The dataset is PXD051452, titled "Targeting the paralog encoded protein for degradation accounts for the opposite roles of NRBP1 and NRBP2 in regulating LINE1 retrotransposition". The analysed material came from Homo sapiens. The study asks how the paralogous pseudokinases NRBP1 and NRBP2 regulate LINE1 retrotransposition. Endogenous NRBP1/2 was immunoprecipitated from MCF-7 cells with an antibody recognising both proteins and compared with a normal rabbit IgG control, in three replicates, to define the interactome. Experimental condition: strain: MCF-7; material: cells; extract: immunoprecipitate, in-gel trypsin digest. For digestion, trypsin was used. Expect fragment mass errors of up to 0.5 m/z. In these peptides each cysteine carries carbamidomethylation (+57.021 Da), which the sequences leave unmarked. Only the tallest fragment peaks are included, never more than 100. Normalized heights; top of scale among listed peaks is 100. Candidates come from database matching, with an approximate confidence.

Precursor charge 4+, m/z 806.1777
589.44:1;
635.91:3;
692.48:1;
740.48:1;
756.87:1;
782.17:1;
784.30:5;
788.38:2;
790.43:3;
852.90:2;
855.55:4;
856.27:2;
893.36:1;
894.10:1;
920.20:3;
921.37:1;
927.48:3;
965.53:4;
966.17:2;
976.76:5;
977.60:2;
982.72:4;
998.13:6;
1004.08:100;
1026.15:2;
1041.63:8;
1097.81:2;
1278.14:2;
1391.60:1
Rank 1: VIDDTNITRLQ[Deamidated]LETEIEALKEELLFM[Oxidation]K, low; VIDDTN[Deamidated]ITRLQLETEIEALKEELLFM[Oxidation]K, low
From protein: Keratin, type I cytoskeletal 18 (KRT18, P05783)
Peak identities for the leading candidate: b11++ 635.91, y19+++ 784.30, y23+++ 927.48, y24+++ 965.53, y16++ 976.76, y25+++ 1004.08, b22++ 1278.14